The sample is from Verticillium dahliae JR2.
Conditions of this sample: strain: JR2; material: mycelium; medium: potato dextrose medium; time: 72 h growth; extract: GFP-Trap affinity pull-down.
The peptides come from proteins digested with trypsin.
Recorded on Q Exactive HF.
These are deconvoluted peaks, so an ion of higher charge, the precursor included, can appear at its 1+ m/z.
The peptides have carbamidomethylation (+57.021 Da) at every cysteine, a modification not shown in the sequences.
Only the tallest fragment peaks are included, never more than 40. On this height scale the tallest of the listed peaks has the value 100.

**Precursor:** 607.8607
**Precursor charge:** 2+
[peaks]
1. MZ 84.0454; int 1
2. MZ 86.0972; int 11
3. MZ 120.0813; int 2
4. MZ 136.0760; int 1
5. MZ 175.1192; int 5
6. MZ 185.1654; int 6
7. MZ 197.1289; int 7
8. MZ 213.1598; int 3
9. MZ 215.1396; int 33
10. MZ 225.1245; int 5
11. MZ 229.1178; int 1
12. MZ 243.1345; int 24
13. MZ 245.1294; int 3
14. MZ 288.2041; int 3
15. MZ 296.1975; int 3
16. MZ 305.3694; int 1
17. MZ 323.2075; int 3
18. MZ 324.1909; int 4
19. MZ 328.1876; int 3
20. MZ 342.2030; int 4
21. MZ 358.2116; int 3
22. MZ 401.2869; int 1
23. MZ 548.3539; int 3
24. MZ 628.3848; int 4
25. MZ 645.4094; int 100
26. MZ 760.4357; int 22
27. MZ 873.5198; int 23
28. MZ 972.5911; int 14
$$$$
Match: ELVIDPFLLR - confident, 99%
PTMs: none; Molecular formula: C58H95N13O15; Calculated monoisotopic mass: 1213.7071 Da; Error: -0.2 ppm; Cleavages seen: 8 of 9; Order taken from the database: E1-L2
Marked peaks:
84.0454: Imm-E-H2O
86.0972: Imm-L/I
120.0813: Imm-F
175.1192: y1
185.1654: internal LV-CO
213.1598: internal LV
215.1396: a2
225.1245: b2-H2O
229.1178: internal ID
243.1345: b2
245.1294: internal PF
288.2041: y2
323.2075: y5(2+)
324.1909: b3-H2O
328.1876: internal VID
342.2030: b3
358.2116: internal PFL
401.2869: y3
548.3539: y4
628.3848: y5-NH3
645.4094: y5
760.4357: y6
873.5198: y7
972.5911: y8